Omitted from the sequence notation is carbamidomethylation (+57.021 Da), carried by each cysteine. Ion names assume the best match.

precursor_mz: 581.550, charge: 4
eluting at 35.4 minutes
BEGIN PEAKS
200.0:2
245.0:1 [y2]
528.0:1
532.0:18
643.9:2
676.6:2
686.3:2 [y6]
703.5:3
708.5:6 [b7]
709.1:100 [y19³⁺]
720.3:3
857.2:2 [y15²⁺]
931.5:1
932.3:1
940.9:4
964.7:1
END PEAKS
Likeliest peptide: AQPVSKPKESAEEQKPSKEPE
Probability correct: 90%
Modifications: none
Elemental formula: C99H163N27O37
Explained intensity: 74%
Backbone bonds with an ion: 5 of 20

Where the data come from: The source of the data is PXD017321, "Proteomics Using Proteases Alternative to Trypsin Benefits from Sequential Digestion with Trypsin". The material is from Schizosaccharomyces pombe OY26. Spectra from LTQ Orbitrap Elite, fragmentation method CID. MS2 resolution: low (0.5 m/z tolerance).